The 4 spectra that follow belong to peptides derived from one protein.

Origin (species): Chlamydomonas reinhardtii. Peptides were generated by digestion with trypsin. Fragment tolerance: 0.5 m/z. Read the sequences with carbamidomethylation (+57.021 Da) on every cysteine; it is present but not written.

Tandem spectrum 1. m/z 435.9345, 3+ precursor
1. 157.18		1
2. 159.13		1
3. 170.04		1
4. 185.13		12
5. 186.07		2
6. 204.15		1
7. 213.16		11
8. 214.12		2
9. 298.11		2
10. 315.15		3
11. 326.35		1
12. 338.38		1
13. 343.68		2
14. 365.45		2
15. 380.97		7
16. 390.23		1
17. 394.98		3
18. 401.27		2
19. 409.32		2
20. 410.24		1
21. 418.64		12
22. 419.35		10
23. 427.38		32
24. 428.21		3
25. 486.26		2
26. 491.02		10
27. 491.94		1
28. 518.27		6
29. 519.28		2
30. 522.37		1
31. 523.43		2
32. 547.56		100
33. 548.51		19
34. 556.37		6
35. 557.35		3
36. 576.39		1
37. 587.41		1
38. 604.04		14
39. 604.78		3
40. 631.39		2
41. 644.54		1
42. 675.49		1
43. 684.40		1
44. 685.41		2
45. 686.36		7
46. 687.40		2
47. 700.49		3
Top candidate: VLLLHVLGAGEGK
Chance of being right: 0.99
Interpreted peaks: 547.56 [y11²⁺] | 604.04 [y12²⁺] | 185.13 [a2] | 213.16 [b2] | 491.02 [y10²⁺] | 518.27 [y6] | 394.98 [b7²⁺] | 315.15 [y3-H2O] | 519.28 [y6+i]

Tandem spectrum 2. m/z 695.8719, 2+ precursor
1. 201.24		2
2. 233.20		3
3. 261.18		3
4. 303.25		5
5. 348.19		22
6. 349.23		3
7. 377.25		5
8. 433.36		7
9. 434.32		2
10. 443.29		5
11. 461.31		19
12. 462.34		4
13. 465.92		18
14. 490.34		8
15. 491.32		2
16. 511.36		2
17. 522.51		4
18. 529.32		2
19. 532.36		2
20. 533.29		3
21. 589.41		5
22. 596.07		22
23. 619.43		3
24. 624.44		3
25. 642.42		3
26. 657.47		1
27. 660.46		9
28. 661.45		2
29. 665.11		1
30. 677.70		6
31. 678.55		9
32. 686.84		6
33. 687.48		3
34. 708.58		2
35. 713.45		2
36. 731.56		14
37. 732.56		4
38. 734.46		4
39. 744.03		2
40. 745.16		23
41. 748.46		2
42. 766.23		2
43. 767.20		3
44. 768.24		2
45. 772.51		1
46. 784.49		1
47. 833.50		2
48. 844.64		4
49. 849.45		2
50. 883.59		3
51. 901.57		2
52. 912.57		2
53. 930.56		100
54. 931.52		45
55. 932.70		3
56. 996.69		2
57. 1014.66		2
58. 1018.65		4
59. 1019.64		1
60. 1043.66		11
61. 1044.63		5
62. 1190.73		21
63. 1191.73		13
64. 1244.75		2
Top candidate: TVFLPVDSAWQK
Chance of being right: 0.99
Interpreted peaks: 930.56 [y8] | 931.52 [y8+i] | 348.19 [b3] | 596.07 [y10²⁺] | 1190.73 [y10] | 461.31 [y3 or b4] | 465.92 [y8²⁺] | 1191.73 [y10+i] | 1043.66 [y9] | 433.36 [a4] | 686.84 [parent-H2O²⁺] | 1044.63 [y9+i] | 522.51 [y9²⁺] | 734.46 [y6] | 619.43 [y5] | 833.50 [y7] | 201.24 [b2] | 532.36 [y4] | 657.47 [b6] | 772.51 [b7]

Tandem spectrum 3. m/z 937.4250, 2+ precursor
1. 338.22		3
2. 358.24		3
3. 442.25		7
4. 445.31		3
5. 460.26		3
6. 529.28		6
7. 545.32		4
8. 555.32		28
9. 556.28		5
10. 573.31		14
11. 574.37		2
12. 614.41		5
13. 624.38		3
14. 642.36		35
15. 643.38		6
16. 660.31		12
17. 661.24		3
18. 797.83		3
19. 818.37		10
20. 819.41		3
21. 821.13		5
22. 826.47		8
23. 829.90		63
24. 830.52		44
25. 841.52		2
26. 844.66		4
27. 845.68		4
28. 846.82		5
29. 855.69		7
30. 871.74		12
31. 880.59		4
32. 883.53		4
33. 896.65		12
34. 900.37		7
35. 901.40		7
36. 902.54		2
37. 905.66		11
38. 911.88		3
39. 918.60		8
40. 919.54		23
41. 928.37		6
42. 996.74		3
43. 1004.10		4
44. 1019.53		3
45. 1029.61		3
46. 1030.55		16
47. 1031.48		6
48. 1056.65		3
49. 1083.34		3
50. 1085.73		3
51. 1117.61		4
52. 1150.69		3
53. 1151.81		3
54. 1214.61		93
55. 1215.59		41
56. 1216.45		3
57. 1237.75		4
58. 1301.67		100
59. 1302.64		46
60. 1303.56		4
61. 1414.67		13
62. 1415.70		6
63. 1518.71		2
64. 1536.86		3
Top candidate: GGTPFISPSPDGM[Oxidation]FEYR
Chance of being right: 0.99
Interpreted peaks: 1301.67 [y11] | 1214.61 [y10] | 829.90 [y14²⁺] | 1302.64 [y11+i] | 1215.59 [y10+i] | 642.36 [b7-H2O] | 555.32 [b6-H2O] | 1030.55 [y8] | 573.31 [b6] | 1414.67 [y12] | 660.31 [b7] | 871.74 [y15-H2O²⁺] | 818.37 [y6] | 826.47 [b9-H2O] | 442.25 [b5-H2O] | 643.38 [b7-H2O+i] | 1415.70 [y12+i] | 1031.48 [y8+i] | 556.28 [b6-H2O+i] | 614.41 [y4] | 545.32 [a6] | 880.59 [y15²⁺] | 1117.61 [y9] | 1536.86 [b15] | 661.24 [b7+i] | 819.41 [y6+i] | 460.26 [b5] | 1056.65 [b11] | 338.22 [y2] | 574.37 [b6+i] | 1518.71 [b15-H2O]

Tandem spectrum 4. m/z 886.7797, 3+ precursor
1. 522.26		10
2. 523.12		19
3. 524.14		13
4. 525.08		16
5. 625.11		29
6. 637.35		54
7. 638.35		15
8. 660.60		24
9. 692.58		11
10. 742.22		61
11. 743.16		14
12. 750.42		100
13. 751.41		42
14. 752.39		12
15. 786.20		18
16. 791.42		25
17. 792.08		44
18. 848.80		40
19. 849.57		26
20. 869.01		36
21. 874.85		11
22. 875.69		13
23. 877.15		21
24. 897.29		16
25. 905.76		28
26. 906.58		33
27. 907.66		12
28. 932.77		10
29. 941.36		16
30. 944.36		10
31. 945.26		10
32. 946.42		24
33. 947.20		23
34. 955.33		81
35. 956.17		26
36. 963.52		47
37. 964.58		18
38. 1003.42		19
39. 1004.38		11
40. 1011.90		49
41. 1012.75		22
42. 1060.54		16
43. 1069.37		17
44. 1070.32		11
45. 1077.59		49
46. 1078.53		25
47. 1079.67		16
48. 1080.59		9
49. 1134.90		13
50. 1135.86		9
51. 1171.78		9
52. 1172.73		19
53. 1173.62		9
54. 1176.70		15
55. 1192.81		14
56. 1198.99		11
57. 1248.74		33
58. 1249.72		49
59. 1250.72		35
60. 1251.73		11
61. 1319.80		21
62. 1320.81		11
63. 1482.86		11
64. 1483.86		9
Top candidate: YVLVERPTDVFYVNGGVIDMDTR
Chance of being right: 0.99
Interpreted peaks: 750.42 [y6] | 955.33 [b17²⁺] | 742.22 [b12²⁺] | 637.35 [y5] | 1011.90 [b18²⁺] | 1077.59 [y10] | 963.52 [y9] | 751.41 [y6+i] | 848.80 [b14²⁺] | 906.58 [y8] | 905.76 [b16²⁺] | 791.42 [b13²⁺] | 1078.53 [y10+i] | 660.60 [b11²⁺] | 877.15 [b15²⁺] | 1319.80 [b11] | 1172.73 [b10] | 964.58 [y9+i] | 1069.37 [b19²⁺] | 1176.70 [y11] | 638.35 [y5+i] | 1134.90 [b20²⁺] | 907.66 [y8+i] | 1198.99 [y21²⁺] | 1320.81 [b11+i] | 1482.86 [b12] | 522.26 [y4] | 1483.86 [b12+i] | 1173.62 [b10+i]

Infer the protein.
FAS1 domain-containing protein (CHLRE_16g693950v5, A0A2K3CSC7).

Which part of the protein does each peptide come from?
TVFLPVDSAWQK (124-135), VLLLHVLGAGEGK (176-188), YVLVERPTDVFYVNGGVIDMDTR (390-412), GGTPFISPSPDGMFEYR (750-766).

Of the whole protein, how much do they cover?
Coverage 7% (65/927 residues).